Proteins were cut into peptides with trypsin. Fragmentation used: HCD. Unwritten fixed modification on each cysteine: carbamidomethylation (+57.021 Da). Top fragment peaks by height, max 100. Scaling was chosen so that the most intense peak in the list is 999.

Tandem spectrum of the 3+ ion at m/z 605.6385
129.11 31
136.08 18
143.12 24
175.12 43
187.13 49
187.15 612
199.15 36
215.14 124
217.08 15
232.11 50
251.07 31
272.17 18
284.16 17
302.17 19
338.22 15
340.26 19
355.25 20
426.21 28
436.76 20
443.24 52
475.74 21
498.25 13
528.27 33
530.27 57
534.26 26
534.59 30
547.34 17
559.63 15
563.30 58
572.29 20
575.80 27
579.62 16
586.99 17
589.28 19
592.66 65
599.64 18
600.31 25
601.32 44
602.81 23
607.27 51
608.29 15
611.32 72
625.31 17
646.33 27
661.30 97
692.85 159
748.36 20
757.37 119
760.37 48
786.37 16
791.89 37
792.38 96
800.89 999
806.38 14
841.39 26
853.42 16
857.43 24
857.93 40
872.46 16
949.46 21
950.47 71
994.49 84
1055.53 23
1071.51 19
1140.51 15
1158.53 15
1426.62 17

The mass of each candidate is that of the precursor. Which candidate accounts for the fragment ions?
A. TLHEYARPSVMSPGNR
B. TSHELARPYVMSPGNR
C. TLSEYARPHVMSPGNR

Selected: C, TLSEYARPHVMSPGNR.

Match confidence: confident
Annotated peaks:
800.89 y14++
692.85 y12++
215.14 b2+
757.37 y13++
792.38 y14-NH3++
994.49 y9+
611.32 y11++
530.27 y5+
443.24 y4+
760.37 y7+
857.93 y15++ M+1
791.89 y14-H2O++
528.27 b9++
534.59 y14+++ M+1
426.21 y4-NH3+
575.80 y10++
534.26 y14+++
857.43 y15++
602.81 y11-NH3++
1055.53 b9+
748.36 y13-H2O++
302.17 b3+
284.16 b3-H2O+
217.08 internal SE